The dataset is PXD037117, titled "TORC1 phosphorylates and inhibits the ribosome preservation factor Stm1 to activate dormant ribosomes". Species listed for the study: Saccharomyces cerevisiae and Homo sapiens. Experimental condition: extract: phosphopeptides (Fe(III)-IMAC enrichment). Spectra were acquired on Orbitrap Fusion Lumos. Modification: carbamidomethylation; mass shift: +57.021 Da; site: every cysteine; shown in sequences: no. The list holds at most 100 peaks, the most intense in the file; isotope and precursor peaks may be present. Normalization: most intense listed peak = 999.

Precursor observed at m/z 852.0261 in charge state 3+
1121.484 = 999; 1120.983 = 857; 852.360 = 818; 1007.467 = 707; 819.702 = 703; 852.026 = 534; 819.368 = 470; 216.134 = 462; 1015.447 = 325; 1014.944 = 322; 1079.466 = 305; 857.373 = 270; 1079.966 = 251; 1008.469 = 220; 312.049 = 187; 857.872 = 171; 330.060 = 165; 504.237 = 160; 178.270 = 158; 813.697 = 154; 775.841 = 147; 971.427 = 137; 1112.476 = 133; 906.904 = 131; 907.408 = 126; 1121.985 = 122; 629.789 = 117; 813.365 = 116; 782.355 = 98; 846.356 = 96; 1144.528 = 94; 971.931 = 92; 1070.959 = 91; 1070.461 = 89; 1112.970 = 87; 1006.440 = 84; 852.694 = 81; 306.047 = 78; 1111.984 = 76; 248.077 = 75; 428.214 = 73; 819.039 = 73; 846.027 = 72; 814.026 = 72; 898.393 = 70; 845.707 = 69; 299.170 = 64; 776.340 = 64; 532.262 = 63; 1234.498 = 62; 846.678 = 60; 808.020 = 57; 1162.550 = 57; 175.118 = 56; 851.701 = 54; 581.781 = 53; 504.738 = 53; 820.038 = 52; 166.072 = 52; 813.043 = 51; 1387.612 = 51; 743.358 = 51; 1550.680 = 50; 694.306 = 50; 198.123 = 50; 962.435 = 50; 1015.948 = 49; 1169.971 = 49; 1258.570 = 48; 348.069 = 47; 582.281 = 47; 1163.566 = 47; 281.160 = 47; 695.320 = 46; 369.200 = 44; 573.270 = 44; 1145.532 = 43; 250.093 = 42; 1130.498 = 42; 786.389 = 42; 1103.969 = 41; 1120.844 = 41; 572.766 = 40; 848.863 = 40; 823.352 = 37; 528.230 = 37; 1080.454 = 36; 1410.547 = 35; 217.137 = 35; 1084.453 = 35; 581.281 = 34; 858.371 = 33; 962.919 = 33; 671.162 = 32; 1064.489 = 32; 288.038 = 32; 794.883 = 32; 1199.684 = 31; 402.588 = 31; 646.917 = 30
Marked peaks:
  175.118 y1
  198.123 b2-H2O
  216.134 b2
  217.137 b2 13C
  299.170 b3-H3PO4
  369.200 y3
  428.214 b4-H3PO4
  504.237 y8 2+
  504.738 y8 2+ 13C
  532.262 y4
  572.766 y9 2+
  573.270 y9 2+ 13C
  629.789 y10 2+
  694.306 y11 2+
  695.320 y5
  743.358 b7-H3PO4
  775.841 y12 2+
  776.340 PQSYYH internal
  782.355 y6
  819.368 precursor-H3PO4 3+
  819.702 precursor-H3PO4 3+ 13C
  820.038 precursor-H3PO4 3+ 13C2
  846.027 precursor-H2O 3+
  846.356 precursor-H2O 3+ 13C
  846.678 precursor-H2O 3+ 13C2
  848.863 y13-NH3 2+
  852.026 precursor 3+
  852.360 precursor 3+ 13C
  852.694 precursor 3+ 13C2
  857.373 y13 2+
  857.872 y13 2+ 13C
  858.371 y13 2+ 13C2
  898.393 y14-NH3 2+
  906.904 y14 2+
  907.408 y14 2+ 13C
  962.919 b16-H3PO4 2+
  971.427 y15 2+
  971.931 y15 2+ 13C
  1006.440 y16-NH3 2+
  1007.467 y8
  1008.469 y8 13C
  1014.944 y16 2+
  1015.447 y16 2+ 13C
  1015.948 y16 2+ 13C2
  1070.461 y17-H2O 2+
  1070.959 y17-H2O 2+ 13C
  1079.466 y17 2+
  1079.966 y17 2+ 13C
  1080.454 y17 2+ 13C2
  1120.983 y18-H3PO4 2+
  1121.484 y18-H3PO4 2+ 13C
  1121.985 y18-H3PO4 2+ 13C2
  1144.528 y9
  1145.532 y9 13C
  1169.971 y18 2+
  1258.570 y10
  1387.612 y11
  1410.547 b11
  1550.680 y12
Proposed peptide: SKT[Phospho]ESEVYYENHPQSYYHGR - tentative, 60%; alternatively SKTES[Phospho]EVYYENHPQSYYHGR - doubtful, 35%